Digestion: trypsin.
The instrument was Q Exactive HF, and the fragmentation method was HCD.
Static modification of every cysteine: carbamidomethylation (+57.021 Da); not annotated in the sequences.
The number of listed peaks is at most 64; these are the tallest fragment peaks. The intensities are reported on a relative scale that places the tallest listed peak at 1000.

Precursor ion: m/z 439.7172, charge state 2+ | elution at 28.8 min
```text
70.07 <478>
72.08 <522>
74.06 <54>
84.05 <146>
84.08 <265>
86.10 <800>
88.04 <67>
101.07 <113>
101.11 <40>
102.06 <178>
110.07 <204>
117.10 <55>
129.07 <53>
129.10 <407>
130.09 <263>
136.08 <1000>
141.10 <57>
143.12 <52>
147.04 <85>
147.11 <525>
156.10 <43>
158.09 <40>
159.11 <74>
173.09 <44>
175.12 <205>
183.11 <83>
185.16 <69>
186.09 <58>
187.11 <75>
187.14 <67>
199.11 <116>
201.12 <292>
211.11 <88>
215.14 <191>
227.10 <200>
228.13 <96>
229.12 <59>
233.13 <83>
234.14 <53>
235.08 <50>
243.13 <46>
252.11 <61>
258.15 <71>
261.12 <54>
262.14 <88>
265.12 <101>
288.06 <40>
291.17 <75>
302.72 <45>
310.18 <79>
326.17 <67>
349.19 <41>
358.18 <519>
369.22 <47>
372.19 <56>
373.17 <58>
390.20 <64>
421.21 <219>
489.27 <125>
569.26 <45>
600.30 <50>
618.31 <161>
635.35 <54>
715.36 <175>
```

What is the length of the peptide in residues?
Its length is 7 residues.

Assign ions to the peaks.
y1 (147.11) | y2 (262.14) | y3 (390.20) | y5 (618.31) | y6 (715.36) | y6 2+ (358.18) | b2 (261.12) | y1-H2O (129.10) | y1-NH3 (130.09) | y3-H2O (372.19) | y3-NH3 (373.17) | y5-H2O (600.30) | a2 (233.13) | PE-CO internal (199.11) | EV-CO internal (201.12) | EV-H2O internal (211.11) | PE internal (227.10) | VQ internal (228.13) | EV internal (229.12) | PEV internal (326.17) | PEVQD internal (569.26) | Imm-P (70.07) | Imm-V (72.08) | Imm-E-H2O (84.05) | Imm-K-NH3 (84.08) | Imm-D (88.04) | Imm-Q (101.07) | Imm-K (101.11) | Imm-E (102.06) | Imm-Y (136.08)

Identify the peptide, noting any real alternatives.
{"YPEVQDK": "99%"}